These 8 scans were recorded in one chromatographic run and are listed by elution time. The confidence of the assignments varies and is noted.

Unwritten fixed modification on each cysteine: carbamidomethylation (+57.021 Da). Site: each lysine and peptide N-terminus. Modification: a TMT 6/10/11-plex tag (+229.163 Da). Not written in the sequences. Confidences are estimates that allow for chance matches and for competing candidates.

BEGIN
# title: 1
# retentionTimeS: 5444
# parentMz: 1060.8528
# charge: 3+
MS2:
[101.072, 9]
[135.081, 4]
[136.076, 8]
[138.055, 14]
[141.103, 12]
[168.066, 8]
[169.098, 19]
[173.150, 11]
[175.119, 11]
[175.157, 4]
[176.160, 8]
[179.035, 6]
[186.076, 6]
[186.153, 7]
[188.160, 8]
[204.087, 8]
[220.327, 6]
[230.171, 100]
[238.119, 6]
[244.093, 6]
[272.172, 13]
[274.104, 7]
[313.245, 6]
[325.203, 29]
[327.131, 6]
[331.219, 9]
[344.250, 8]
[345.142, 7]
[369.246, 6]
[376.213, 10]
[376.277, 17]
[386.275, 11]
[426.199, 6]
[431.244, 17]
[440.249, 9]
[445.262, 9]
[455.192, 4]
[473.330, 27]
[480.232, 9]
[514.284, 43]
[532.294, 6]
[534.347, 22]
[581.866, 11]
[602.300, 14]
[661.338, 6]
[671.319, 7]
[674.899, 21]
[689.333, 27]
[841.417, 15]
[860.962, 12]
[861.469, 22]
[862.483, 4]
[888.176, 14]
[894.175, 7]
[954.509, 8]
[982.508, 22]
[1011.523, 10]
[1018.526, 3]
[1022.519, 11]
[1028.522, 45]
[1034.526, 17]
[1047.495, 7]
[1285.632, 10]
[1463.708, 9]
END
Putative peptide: TNS[Phospho]PAYSDISDAGEDGEGKVDSAK (55%); alternatively TNSPAYS[Phospho]DISDAGEDGEGKVDSAK (30%); alternatively something else (15%)
Fragment assignments for the leading candidate: 376.277 = y1 +K | 534.347 = y3 +SA | 581.866 = y7++ | 674.899 = y9++ +GE | 860.962 = y13++ | 1018.526 = y16++ +ISD | 331.219 = b1 +T | 445.262 = b2 +N | 514.284 = b3-H3PO4 | 1047.495 = b8-H3PO4 | 136.076 = imm. Y | 230.171 = cleaved tag | 861.469 = y13++ M+1

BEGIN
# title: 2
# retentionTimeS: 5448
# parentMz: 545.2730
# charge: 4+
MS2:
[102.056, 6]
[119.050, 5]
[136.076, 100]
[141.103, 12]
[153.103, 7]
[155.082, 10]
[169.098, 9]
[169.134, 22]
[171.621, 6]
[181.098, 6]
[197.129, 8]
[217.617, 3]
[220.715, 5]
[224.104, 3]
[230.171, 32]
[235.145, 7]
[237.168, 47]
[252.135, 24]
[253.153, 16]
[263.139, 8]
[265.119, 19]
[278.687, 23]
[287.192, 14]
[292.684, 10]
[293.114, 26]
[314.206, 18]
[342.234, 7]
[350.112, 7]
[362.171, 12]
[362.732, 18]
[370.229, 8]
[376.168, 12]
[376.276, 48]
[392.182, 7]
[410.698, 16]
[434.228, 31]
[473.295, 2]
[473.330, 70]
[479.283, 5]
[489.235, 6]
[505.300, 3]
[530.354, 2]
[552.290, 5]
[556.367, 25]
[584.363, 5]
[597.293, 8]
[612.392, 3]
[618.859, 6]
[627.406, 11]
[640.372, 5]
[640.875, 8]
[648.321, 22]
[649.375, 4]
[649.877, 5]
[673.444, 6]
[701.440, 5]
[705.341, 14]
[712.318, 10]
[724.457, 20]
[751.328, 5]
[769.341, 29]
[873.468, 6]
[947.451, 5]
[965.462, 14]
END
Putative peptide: GM[Oxidation]YDGPVYEVPAT[Phospho]PK (99%)
Error: +4.9 ppm
Fragment assignments: 376.276 = y1 +K | 473.330 = y2 +P | 237.168 = y2++ | 287.192 = b1 +G | 434.228 = b2 +M[Oxidation] | 597.293 = b3 +Y | 712.318 = b4 +D | 769.341 = b5 +G | 965.462 = b7 +PV | 556.367 = y3-H3PO4 | 278.687 = y3-H3PO4++ | 627.406 = y4-H3PO4 | 314.206 = y4-H3PO4++ | 724.457 = y5-H3PO4 | 362.732 = y5-H3PO4++ | 370.229 = b2-CH4SO | 648.321 = b4-CH4SO | 705.341 = b5-CH4SO | 751.328 = b5-H2O | 947.451 = b7-H2O | 141.103 = int PA-CO | 155.082 = int GP | 169.098 = int PA | 169.134 = int PV-CO | 197.129 = int PV | 235.145 = int VY-CO | 263.139 = int VY | 265.119 = int YE-CO | 293.114 = int YE | 350.112 = int PAT[Phospho] | 392.182 = int VYE | 489.235 = int PVYE | 102.056 = imm. E | 136.076 = imm. Y | 230.171 = cleaved tag

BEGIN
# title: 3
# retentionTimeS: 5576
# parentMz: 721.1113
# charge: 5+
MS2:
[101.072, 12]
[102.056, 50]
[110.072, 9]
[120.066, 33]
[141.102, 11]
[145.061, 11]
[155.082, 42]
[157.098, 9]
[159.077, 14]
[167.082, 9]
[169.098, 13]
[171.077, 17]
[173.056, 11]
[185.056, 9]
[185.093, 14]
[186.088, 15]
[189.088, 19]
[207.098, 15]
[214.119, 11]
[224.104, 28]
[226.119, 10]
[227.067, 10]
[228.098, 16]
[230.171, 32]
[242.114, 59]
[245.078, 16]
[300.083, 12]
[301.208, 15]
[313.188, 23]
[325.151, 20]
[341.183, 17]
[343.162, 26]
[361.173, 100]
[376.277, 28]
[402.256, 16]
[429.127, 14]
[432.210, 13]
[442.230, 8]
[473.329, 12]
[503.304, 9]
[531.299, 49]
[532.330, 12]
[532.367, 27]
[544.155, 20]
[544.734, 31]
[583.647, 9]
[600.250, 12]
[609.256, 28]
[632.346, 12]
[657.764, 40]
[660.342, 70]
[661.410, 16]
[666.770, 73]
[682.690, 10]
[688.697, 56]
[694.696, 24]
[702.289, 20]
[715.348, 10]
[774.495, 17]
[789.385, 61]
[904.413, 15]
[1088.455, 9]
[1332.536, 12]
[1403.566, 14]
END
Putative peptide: ATEEEDS[Phospho]DEDAVLAPSGVTGAGTGDEGDGQAPGST (90%)
Error: +6.9 ppm
Fragment assignments: 120.066 = y1 +T | 207.098 = y2 +S | 361.173 = y4 +PG | 432.210 = y5 +A | 301.208 = b1 +A | 402.256 = b2 +T | 531.299 = b3 +E | 660.342 = b4 +E | 789.385 = b5 +E | 904.413 = b6 +D | 102.056 = y1-H2O | 189.088 = y2-H2O | 343.162 = y4-H2O | 1088.455 = b8-H3PO4 | 1332.536 = b10-H3PO4 | 1403.566 = b11-H3PO4 | 503.304 = a3 | 632.346 = a4 | 186.088 = int GAG | 224.104 = int PSG-H2O | 226.119 = int APG | 242.114 = int PSG | 341.183 = int PSGV | 442.230 = int PSGVT | 101.072 = imm. Q | 230.171 = cleaved tag

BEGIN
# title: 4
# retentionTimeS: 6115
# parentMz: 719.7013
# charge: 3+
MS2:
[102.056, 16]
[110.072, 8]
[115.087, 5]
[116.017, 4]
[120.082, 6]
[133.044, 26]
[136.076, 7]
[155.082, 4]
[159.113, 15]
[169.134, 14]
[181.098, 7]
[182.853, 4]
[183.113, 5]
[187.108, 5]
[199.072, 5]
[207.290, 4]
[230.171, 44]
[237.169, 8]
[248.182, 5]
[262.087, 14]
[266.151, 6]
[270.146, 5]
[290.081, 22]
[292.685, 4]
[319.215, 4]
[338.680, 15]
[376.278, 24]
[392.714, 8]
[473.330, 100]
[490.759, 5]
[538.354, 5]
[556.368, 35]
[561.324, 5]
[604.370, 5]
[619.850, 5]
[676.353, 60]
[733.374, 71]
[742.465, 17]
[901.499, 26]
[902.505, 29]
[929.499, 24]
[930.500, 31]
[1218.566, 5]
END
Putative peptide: DSFPLT[Phospho]VQPCVMPK (90%)
Error: +0.2 ppm
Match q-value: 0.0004
Fragment assignments: 376.278 = y1 +K | 473.330 = y2 +P | 237.169 = y2++ | 604.370 = y3 +M | 676.353 = b4 | 120.082 = imm. F | 133.044 = imm. C(cam) | 230.171 = cleaved tag

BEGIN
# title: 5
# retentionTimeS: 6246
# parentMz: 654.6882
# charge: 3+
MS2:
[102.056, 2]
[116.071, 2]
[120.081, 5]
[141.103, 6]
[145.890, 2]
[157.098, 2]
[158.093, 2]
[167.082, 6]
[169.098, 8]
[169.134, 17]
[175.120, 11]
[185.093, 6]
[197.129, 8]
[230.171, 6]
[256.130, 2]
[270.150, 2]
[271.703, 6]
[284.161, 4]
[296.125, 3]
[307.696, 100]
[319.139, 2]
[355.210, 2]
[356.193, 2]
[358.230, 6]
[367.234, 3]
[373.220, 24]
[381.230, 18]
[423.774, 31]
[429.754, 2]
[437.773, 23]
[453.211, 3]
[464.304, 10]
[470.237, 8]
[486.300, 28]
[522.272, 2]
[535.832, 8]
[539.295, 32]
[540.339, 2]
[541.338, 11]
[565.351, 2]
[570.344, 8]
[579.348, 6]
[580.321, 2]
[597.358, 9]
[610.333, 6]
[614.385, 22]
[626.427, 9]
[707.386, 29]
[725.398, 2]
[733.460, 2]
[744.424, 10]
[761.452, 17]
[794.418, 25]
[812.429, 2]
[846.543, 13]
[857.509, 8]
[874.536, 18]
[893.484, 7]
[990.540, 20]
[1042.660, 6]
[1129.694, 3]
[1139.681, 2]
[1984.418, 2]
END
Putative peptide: RIDFIPVSPAPS[Phospho]PTR (99%)
Error: +4.5 ppm
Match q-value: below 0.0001
Fragment assignments: 175.120 = y1 +R | 373.220 = y3 +PT | 319.139 = y5++ +PS[Phospho] | 614.385 = b3 +RID | 307.696 = b3++ | 761.452 = b4 +F | 381.230 = b4++ | 874.536 = b5 +I | 437.773 = b5++ | 486.300 = b6++ +P | 535.832 = b7++ +V | 579.348 = b8++ +S | 158.093 = y1-NH3 | 355.210 = y3-H2O | 356.193 = y3-NH3 | 539.295 = y5-H3PO4 | 270.150 = y5-H3PO4++ | 610.333 = y6-H3PO4 | 707.386 = y7-H3PO4 | 794.418 = y8-H3PO4 | 893.484 = y9-H3PO4 | 990.540 = y10-H3PO4 | 597.358 = b3-NH3 | 744.424 = b4-NH3 | 857.509 = b5-NH3 | 1139.681 = b8-H2O | 570.344 = b8-H2O++ | 733.460 = a4 | 846.543 = a5 | 141.103 = int PA-CO | 157.098 = int SP-CO | 167.082 = int SP-H2O | 169.098 = int PA | 169.134 = int PV-CO | 185.093 = int SP | 197.129 = int PV | 256.130 = int SPA | 284.161 = int PVS | 120.081 = imm. F | 230.171 = cleaved tag

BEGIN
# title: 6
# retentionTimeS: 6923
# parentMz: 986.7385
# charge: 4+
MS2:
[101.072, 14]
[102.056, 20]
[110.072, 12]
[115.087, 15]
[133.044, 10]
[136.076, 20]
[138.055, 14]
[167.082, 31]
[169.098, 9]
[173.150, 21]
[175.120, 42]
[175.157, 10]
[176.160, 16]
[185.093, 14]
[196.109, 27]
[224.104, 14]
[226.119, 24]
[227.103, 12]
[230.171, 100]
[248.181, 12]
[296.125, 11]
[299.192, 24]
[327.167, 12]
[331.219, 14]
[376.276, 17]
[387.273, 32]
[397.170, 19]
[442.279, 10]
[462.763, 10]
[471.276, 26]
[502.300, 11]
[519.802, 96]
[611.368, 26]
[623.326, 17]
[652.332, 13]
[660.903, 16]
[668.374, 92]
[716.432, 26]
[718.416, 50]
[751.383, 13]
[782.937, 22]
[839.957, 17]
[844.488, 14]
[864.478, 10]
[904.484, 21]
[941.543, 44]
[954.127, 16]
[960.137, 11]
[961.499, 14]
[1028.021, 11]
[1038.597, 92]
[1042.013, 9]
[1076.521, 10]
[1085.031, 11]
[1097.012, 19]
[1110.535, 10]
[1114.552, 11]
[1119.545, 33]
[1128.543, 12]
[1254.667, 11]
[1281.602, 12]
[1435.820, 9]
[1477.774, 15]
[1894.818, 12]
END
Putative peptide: TYEQIKVDENENCSSLGS[Phospho]PSEPPQTLDLVR (90%); alternatively TYEQIKVDENENCSS[Phospho]LGSPSEPPQTLDLVR (5%)
Error: +7.2 ppm
Fragment assignments for the leading candidate: 175.120 = y1 +R | 387.273 = y3 +LV | 502.300 = y4 +D | 716.432 = y6 +TL | 844.488 = y7 +Q | 941.543 = y8 +P | 471.276 = y8++ | 1038.597 = y9 +P | 519.802 = y9++ | 1254.667 = y11 +SE | 331.219 = b1 +T | 623.326 = b3 +YE | 751.383 = b4 +Q | 611.368 = b6++ +IK | 660.903 = b7++ +V | 1435.820 = b8 +D | 718.416 = b8++ | 782.937 = b9++ +E | 839.957 = b10++ +N | 904.484 = b11++ +E | 961.499 = b12++ +N | 1085.031 = b14++ +CS | 1128.543 = b15++ +S | 299.192 = y5-H2O++ | 462.763 = y8-NH3++ | 1477.774 = y14-H3PO4 | 1076.521 = b14-NH3++ | 1119.545 = b15-H2O++ | 167.082 = int PS-H2O | 185.093 = int PS | 226.119 = int PQ | 227.103 = int EP | 327.167 = int PQT | 652.332 = int PPQTLD | 101.072 = imm. Q | 102.056 = imm. E | 133.044 = imm. C(cam) | 136.076 = imm. Y | 230.171 = cleaved tag

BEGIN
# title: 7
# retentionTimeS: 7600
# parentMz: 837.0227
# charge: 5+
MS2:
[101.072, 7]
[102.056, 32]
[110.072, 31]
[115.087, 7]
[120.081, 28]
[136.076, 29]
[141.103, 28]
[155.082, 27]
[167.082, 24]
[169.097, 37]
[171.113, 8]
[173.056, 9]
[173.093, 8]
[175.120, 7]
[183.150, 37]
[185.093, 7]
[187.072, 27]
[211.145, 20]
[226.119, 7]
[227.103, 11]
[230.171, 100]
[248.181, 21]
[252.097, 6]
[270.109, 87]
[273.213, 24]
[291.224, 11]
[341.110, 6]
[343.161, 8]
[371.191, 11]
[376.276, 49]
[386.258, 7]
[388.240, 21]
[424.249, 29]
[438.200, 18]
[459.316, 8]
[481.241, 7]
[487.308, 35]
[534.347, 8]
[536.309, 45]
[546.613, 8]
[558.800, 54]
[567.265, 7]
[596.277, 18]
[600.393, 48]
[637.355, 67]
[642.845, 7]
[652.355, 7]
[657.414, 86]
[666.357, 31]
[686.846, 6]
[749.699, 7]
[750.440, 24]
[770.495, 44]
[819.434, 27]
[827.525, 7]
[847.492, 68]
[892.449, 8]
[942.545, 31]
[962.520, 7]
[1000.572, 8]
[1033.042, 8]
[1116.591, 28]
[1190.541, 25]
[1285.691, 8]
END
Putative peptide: ASVLGLGDGEEAAPPLRSDPEGGDS[Phospho]PLPAPGDPLTCK (85%); alternatively something else (15%)
Error: +7.9 ppm
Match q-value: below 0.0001
Fragment assignments: 376.276 = y1 +K | 536.309 = y2 +C | 637.355 = y3 +T | 750.440 = y4 +L | 847.492 = y5 +P | 424.249 = y5++ | 962.520 = y6 +D | 1116.591 = y8 +PG | 558.800 = y8++ | 642.845 = y10++ +PA | 388.240 = b2 +AS | 487.308 = b3 +V | 600.393 = b4 +L | 657.414 = b5 +G | 770.495 = b6 +L | 827.525 = b7 +G | 942.545 = b8 +D | 1033.042 = b19++ | 273.213 = a1 | 459.316 = a3 | 141.103 = int AP-CO | 155.082 = int PG | 169.097 = int AP | 171.113 = int LG | 173.056 = int GD | 183.150 = int PL-CO | 187.072 = int GE | 211.145 = int PL | 226.119 = int APG | 227.103 = int PE | 270.109 = int PGD | 343.161 = int GLGD | 438.200 = int PAPGD | 666.357 = int PPLRSD | 102.056 = imm. E | 230.171 = cleaved tag

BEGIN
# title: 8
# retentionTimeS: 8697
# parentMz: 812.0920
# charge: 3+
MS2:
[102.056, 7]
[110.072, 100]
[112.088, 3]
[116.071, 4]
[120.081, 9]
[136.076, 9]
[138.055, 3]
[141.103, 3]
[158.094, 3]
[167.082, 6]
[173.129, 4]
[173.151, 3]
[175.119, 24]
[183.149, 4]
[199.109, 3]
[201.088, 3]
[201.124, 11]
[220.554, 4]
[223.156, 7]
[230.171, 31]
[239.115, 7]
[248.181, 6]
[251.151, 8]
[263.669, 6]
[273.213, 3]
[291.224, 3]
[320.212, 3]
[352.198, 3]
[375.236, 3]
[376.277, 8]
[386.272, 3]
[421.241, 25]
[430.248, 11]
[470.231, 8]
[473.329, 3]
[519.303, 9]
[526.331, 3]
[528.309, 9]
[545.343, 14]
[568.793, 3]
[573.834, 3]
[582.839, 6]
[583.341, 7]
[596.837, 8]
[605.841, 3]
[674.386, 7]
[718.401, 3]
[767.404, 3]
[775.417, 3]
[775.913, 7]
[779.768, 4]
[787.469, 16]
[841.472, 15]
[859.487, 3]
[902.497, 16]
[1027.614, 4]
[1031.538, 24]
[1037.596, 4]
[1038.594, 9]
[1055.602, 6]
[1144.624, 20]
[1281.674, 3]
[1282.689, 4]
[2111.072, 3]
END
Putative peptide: RAS[Phospho]LSDLTHLEDIEGLTVR (98%)
Error: +3.0 ppm
Fragment assignments: 175.119 = y1 +R | 375.236 = y3 +TV | 545.343 = y5 +GL | 674.386 = y6 +E | 787.469 = y7 +I | 902.497 = y8 +D | 1031.538 = y9 +E | 1144.624 = y10 +L | 1281.674 = y11 +H | 386.272 = b1 +R | 470.231 = b6++ | 158.094 = y1-NH3 | 526.331 = b3-H3PO4 | 263.669 = b3-H3PO4++ | 320.212 = b4-H3PO4++ | 841.472 = b6-H3PO4 | 421.241 = b6-H3PO4++ | 1055.602 = b8-H3PO4 | 596.837 = b9-H3PO4++ | 775.417 = b12-H3PO4++ | 173.129 = int LS-CO | 201.124 = int LS | 223.156 = int HL-CO | 239.115 = int TH | 251.151 = int HL | 352.198 = int LTH | 102.056 = imm. E | 110.072 = imm. H | 112.088 = imm. R-NH3 | 230.171 = cleaved tag

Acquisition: The specimen is from Mus musculus. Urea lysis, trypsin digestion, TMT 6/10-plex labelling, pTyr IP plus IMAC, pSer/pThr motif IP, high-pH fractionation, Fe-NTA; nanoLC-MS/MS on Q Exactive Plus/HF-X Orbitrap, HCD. Experimental condition: method: TMT labelled, phosphopeptide enrichment, LC-MS/MS. Proteolysis was carried out with trypsin. Fragmentation | HCD.